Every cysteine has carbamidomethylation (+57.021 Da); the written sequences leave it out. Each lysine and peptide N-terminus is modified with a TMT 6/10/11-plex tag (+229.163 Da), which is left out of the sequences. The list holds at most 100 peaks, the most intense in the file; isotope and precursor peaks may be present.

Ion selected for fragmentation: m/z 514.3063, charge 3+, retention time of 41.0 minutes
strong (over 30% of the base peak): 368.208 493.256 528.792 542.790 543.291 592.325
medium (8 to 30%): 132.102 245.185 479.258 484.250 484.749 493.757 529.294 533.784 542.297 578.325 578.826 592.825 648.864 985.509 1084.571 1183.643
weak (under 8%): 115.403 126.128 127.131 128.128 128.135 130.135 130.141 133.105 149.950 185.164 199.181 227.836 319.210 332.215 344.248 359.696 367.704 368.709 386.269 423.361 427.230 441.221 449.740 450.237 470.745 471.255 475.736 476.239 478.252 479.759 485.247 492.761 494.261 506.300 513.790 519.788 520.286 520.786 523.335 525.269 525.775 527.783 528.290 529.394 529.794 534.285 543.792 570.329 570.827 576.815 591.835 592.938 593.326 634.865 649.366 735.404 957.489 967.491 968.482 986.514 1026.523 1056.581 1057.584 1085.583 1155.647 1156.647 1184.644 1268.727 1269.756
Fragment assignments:
ion	m/z
y1 +L	132.102
y2 +L	245.185
y10	1155.647
y10(2+)	578.325
b1 +R	386.269
b2 +H	523.335
b4 +PD	735.404
b4(2+)	368.208
b5(2+) +Y	449.740
b6 +S	985.509
b6(2+)	493.256
b7 +V	1084.571
b7(2+)	542.790
b8 +V	1183.643
b8(2+)	592.325
b9(2+) +L	648.864
b2-NH3	506.300
b4-NH3(2+)	359.696
b5-NH3(2+)	441.221
b6-H2O	967.491
b6-NH3	968.482
b6-H2O(2+)	484.250
b7-H2O(2+)	533.784
a7	1056.581
tag reporter	126.128
tag reporter	127.131
tag reporter	128.128
tag reporter	128.135
tag reporter	130.135
tag reporter	130.141
y1+i	133.105
b4(2+)+i	368.709
b6-H2O(2+)+i	484.749
b6-H2O(2+)+2i	485.247
b6(2+)+i	493.757
b6(2+)+2i	494.261
b7-H2O(2+)+i	534.285
b7(2+)+i	543.291
b7(2+)+2i	543.792
y10(2+)+i	578.826
b8(2+)+i	592.825
b8(2+)+2i	593.326
b9(2+)+i	649.366
b6+i	986.514
a7+i	1057.584
b7+i	1085.583
y10+i	1156.647
b8+i	1184.644
Ranked matches:
- RHPDYSVVLLL 99%
Mods: only the fixed ones | Formula: C69[13C]4H118N17[15N]O18 | Theoretical neutral mass: 1539.8976 Da | Precursor mass error: -0.3 ppm | Matched intensity: 73% | From protein: Albumin (ALB, P02768) | Organism: Homo sapiens | Precursor neutral mass: 1539.897 Da | Cleavage: one end was not made by the enzyme

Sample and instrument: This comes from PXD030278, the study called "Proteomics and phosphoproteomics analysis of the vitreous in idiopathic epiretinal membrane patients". The biological source of the sample is Homo sapiens. The sample: material: vitreous humor. The protein sample was treated with trypsin for digestion. Note that the data were acquired on Orbitrap Exploris 480 with HCD fragmentation.